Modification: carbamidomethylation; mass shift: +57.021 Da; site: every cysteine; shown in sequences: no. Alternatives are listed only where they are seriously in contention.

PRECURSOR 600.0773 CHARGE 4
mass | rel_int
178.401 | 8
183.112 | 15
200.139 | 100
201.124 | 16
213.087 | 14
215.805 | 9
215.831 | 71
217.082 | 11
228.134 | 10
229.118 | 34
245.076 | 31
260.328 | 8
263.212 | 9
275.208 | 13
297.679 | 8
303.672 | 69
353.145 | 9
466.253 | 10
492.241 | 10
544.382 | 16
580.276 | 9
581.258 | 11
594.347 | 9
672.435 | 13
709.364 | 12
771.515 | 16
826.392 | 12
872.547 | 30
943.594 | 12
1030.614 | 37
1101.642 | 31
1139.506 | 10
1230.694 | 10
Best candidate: NLPDSAIDLLDEASATVQGLVKK (confident)
Modified residues: none
Calculated mass: 2396.2799 Da
Matched intensity: 65%
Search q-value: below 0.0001
Protein: ATP-dependent Clp protease ATP-binding subunit (IGS65_006955, A0AAX1K1P5)
Location: 417-439
Organism: Streptococcus mutans
Residues whose order the peaks leave open: N1-L2, P3-D8, L9-D11, G19-V21
Peaks accounted for:
- 183.11: int TV-H2O
- 200.14: a2
- 201.12: int TV
- 213.09: int PD
- 217.08: int DE-CO
- 228.13: b2
- 229.12: int ID
- 245.08: int DE
- 275.21: y2
- 544.38: y5
- 580.28: b6-H2O
- 581.26: b6-NH3
- 672.44: y6
- 771.52: y7
- 826.39: b8
- 872.55: y8
- 943.59: y9
- 1030.61: y10
- 1101.64: y11
- 1230.69: y12

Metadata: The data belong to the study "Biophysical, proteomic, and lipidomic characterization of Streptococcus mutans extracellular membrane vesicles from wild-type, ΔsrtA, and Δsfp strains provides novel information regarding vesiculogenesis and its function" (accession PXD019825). Species: Streptococcus mutans serotype C. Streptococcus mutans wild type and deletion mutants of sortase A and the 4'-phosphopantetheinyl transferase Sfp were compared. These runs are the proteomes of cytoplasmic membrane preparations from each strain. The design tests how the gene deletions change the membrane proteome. The sample: material: cytoplasmic membrane; medium: Terleckyj defined medium; genotype: wild type. Peptides were generated by digestion with trypsin. The spectra were recorded on Q Exactive HF.